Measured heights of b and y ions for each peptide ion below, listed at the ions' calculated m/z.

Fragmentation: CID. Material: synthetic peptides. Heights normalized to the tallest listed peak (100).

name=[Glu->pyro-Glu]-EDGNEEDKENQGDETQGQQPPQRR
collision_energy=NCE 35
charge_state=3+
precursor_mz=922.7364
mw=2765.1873
#mass/charge	height	ion
278.67	1.1	y4 2+
327.20	15.6	y5 2+
391.23	2.2	y6 2+
398.13	6.7	b4
455.25	1.1	y7 2+
483.77	14.4	y8 2+
527.17	23.3	b5
547.79	6.7	y9 2+
556.33	2.2	y4
598.32	23.3	y10 2+
635.74	1.1	b11 2+
653.38	22.2	y5
656.22	5.6	b6
662.84	64.5	y11 2+
720.35	11.1	y12 2+
721.77	3.3	b13 2+
748.86	32.2	y13 2+
771.24	3.3	b7
781.44	2.2	y6
786.29	1.1	b14 2+
812.89	16.7	y14 2+
836.81	3.3	b15 2+
869.91	100.0	y15 2+
899.34	2.2	b8
909.50	1.1	y7
934.44	41.1	y16 2+
966.52	2.2	y8
993.38	3.3	b18 2+
998.48	96.7	y17 2+
1028.38	11.1	b9
1056.00	73.4	y18 2+
1057.41	25.6	b19 2+
1094.58	1.1	y9
1120.52	31.1	y19 2+
1142.42	7.8	b10
1185.04	10.0	y20 2+
1270.48	4.4	b11
1296.55	6.7	b23 2+
1324.67	5.6	y11
1327.50	1.1	b12
1442.53	17.8	b13
1571.57	2.2	b14

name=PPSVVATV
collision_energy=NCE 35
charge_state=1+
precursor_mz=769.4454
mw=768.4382
#mass/charge	height	ion
282.14	9.0	b3
381.21	45.0	b4
480.28	64.0	b5
488.31	2.0	y5
551.32	68.0	b6
575.34	6.0	y6
652.37	100.0	b7
672.39	11.0	y7

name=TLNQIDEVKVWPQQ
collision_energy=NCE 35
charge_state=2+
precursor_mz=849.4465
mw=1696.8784
#mass/charge	height	ion
372.19	52.0	y3
457.24	2.0	b4
558.27	21.0	y4
570.32	5.0	b5
657.34	3.0	y5
685.35	4.0	b6
712.38	1.0	b12 2+
742.38	6.0	y12 2+
776.41	11.0	b13 2+
785.43	31.0	y6
798.92	1.0	y13 2+
814.39	3.0	b7
884.50	8.0	y7
913.46	14.0	b8
1013.54	4.0	y8
1041.56	3.0	b9
1128.57	20.0	y9
1140.63	25.0	b10
1241.65	5.0	y10
1326.71	100.0	b11
1369.71	1.0	y11
1423.76	2.0	b12
1551.82	3.0	b13

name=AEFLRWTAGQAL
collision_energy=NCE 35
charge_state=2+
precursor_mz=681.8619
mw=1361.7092
#mass/charge	height	ion
203.14	5.0	y2
331.20	1.0	y3
348.16	4.0	b3
388.22	5.0	y4
451.75	2.0	y8 2+
452.74	2.0	b7 2+
459.26	8.0	y5
461.24	3.0	b4
488.26	2.0	b8 2+
508.29	2.0	y9 2+
516.77	8.0	b9 2+
560.30	11.0	y6
580.80	55.0	b10 2+
581.82	12.0	y10 2+
616.31	100.0	b11 2+
617.34	20.0	b5
646.34	3.0	y11 2+
746.38	8.0	y7
803.42	10.0	b6
902.48	10.0	y8
904.47	26.0	b7
975.50	32.0	b8
1015.57	3.0	y9
1032.53	6.0	b9
1160.58	16.0	b10
1162.64	3.0	y10